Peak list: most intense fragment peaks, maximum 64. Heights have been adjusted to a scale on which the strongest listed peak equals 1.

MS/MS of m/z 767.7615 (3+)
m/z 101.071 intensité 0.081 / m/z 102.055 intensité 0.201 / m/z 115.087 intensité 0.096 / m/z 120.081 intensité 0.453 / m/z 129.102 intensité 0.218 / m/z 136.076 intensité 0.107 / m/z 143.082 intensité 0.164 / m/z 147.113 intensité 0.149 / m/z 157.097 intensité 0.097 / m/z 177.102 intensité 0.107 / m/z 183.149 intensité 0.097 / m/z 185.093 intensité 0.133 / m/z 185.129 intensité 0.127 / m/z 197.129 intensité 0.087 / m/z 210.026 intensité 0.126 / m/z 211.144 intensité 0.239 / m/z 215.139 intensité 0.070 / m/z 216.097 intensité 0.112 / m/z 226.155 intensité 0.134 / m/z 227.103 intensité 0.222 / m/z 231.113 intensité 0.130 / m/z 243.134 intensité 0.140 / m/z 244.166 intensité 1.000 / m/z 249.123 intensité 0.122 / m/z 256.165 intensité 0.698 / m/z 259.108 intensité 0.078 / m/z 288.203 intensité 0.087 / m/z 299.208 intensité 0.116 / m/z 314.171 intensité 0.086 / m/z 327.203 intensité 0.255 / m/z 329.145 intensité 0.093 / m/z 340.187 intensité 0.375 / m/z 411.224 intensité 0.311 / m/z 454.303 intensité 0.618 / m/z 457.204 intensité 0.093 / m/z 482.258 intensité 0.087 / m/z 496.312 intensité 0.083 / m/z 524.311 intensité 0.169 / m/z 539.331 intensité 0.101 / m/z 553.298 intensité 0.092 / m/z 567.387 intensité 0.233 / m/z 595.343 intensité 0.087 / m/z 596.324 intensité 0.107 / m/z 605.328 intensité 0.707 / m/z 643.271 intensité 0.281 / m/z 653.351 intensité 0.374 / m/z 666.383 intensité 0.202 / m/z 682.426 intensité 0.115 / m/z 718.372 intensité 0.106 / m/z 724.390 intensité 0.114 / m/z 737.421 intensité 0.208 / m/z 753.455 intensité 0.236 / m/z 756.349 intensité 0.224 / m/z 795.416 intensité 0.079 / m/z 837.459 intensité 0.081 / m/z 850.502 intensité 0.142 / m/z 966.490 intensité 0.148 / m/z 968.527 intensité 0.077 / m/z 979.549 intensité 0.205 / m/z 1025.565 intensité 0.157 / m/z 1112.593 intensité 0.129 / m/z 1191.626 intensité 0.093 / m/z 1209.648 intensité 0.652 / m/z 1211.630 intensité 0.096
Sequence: AALAPELALEIPSGSQADIPLPK (99%)
Elemental formula: C104H173N25O33 | Error: -0.0 ppm | Stretches of unproven order: P5-E6, G14-Q16, A17-D18, P20-L21
Peaks accounted for: {"101.071": "imm Q", "102.055": "imm E", "115.087": "a2", "129.102": "y1-H2O", "143.082": "b2", "147.113": "y1", "157.097": "PS-CO internal", "183.149": "IP-CO internal", "185.093": "PS internal", "185.129": "AL internal", "211.144": "IP internal", "215.139": "EL-CO internal", "216.097": "SQ internal", "226.155": "y2-H2O", "227.103": "PE internal", "243.134": "EL internal", "244.166": "y2", "256.165": "b3", "299.208": "a4", "314.171": "ELA internal", "327.203": "b4", "329.145": "PSGS internal", "340.187": "PEL internal", "411.224": "LAPE internal", "454.303": "y4", "457.204": "PSGSQ internal", "524.311": "PELAL internal", "553.298": "b6", "567.387": "y5", "596.324": "y12-H2O 2+", "605.328": "y12 2+", "653.351": "y13-NH3 2+", "666.383": "b7", "737.421": "b8", "753.455": "y7", "850.502": "b9", "979.549": "b10", "1025.565": "y10", "1112.593": "y11", "1209.648": "y12"}

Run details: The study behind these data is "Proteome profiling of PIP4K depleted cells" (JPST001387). Sample from Homo sapiens. Conditions of this sample: strain: U2OS; material: cells. The proteins had been digested by trypsin. MS/MS acquired on Q Exactive.